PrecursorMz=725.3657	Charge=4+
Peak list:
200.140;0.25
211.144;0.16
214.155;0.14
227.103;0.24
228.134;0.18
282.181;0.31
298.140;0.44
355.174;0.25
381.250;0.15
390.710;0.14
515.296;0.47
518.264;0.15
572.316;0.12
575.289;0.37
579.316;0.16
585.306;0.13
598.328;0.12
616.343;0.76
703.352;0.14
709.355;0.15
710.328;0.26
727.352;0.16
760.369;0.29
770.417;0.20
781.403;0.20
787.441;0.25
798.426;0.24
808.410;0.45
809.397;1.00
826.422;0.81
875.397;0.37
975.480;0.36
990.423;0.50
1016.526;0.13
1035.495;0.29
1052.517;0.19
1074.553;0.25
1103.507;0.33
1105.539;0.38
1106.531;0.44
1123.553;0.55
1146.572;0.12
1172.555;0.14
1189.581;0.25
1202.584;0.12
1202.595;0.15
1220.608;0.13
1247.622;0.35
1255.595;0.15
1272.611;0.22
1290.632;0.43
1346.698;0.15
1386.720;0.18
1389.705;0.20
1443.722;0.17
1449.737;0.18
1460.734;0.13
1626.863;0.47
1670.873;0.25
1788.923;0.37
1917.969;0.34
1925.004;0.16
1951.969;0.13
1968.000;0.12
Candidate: NQGFKNFLLMQQKMAAGESPAAEM[Oxidation]IK
Confidence: 0.55
Precursor neutral mass: 2897.434 Da
Ions assigned: {"518.264": "y4-H2O", "575.289": "b5", "975.480": "y18^2", "1105.539": "y20^2", "1146.572": "b21^2", "1172.555": "y12-H2O", "1449.737": "b12"}

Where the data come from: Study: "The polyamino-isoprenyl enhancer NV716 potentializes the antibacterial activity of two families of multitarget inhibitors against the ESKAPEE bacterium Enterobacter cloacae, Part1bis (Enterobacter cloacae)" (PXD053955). The sample was taken from Enterobacter cloacae. The sample: strain: ATCC 23355; material: cell lysate; extract: streptavidin enrichment of click-labelled proteins. The proteins were cleaved with trypsin. Instrument: Q Exactive Plus. Note that fragments of known charge are reported as if singly charged.